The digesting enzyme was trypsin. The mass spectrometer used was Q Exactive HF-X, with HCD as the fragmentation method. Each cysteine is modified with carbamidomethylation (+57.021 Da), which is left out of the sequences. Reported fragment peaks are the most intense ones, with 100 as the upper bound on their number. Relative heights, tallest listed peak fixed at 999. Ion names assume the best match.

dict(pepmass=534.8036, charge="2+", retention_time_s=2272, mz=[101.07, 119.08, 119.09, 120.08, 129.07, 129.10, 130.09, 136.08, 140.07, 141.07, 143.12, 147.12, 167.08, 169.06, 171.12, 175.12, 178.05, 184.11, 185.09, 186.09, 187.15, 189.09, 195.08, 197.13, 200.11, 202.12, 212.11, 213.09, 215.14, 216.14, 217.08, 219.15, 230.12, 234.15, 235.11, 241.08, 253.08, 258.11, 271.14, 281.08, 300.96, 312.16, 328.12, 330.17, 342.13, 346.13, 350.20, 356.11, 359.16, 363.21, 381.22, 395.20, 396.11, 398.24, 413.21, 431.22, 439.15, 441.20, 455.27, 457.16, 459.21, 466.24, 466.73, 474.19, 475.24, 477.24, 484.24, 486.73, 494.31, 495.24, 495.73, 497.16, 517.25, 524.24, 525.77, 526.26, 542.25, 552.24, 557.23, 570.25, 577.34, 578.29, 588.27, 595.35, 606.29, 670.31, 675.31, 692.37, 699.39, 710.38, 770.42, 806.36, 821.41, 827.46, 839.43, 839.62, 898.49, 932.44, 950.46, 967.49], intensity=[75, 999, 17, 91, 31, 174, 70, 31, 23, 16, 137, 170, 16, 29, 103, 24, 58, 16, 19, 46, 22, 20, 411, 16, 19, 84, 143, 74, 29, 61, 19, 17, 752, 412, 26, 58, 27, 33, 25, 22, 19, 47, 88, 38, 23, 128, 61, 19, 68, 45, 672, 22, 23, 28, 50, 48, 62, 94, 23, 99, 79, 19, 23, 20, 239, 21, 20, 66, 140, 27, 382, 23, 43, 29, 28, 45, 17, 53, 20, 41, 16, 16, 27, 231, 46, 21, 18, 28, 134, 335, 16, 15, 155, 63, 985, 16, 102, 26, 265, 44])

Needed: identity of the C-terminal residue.
K (lysine).

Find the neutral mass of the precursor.
Evaluating 2 × (m/z − 1.00728) gives 1067.593 Da.

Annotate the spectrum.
[(381.22, "y4-NH3"), (129.10, "y1-H2O"), (147.12, "y1"), (143.12, "a2"), (699.39, "y7"), (171.12, "b2"), (898.49, "y10"), (120.08, "immonium F"), (130.09, "y1-NH3"), (827.46, "y9"), (350.20, "y7++"), (398.24, "y4"), (455.27, "y5"), (770.42, "y8")]

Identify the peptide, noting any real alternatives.
1) AVAGAPFGPGPK 0.99

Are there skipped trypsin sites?
The peptide contains none.